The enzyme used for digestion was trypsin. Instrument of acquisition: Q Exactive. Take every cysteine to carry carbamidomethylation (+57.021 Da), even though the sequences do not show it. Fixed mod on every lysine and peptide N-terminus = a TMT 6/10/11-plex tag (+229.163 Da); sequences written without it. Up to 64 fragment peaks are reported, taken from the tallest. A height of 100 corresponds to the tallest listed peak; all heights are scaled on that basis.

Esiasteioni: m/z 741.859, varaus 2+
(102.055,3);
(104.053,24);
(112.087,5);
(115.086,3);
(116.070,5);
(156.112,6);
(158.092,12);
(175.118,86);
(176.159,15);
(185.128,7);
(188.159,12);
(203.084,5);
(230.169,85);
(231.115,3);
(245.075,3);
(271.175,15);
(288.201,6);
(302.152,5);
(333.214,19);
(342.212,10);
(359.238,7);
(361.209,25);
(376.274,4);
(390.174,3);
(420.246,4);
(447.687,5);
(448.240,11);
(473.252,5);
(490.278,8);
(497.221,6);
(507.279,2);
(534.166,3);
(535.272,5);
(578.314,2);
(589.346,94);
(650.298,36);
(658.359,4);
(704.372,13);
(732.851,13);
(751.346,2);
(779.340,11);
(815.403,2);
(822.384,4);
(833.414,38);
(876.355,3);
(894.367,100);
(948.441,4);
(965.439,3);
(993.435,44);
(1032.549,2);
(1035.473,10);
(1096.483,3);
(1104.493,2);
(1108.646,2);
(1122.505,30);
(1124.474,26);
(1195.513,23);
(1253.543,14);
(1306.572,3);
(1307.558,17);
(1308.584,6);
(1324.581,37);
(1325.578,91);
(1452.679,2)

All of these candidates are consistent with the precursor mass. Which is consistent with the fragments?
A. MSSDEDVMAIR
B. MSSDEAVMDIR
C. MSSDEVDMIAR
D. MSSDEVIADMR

It's A: MSSDEDVMAIR.

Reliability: 99%
Ions assigned: b6 = 894.367 | y5 = 589.346 | y1 = 175.118 | tag ion = 230.169 | b7 = 993.435 | y7 = 833.414 | b4 = 650.298 | y10 = 1122.505 | b8 = 1124.474 | b1 = 361.209 | M immonium = 104.053 | b9 = 1195.513 | a1 = 333.214 | y2-NH3 = 271.175 | prec-H2O++ = 732.851 | y6 = 704.372 | y1-NH3 = 158.092 | b5 = 779.340 | b2 = 448.240 | y3-NH3 = 342.212 | y9 = 1035.473 | y4 = 490.278 | y3 = 359.238 | int. AI = 185.128 | y2 = 288.201 | b10 = 1308.584 | int. VMA = 302.152 | b3 = 535.272 | R-NH3 immonium = 112.087 | int. MA = 203.084 | y4-NH3 = 473.252 | a2 = 420.246 | y8 = 948.441 | b6-H2O = 876.355 | a8 = 1096.483 | a7 = 965.439 | int. VM = 231.115 | int. DE = 245.075 | E immonium = 102.055 | y10-H2O = 1104.493 | y7-H2O = 815.403 | a5 = 751.346 | a3 = 507.279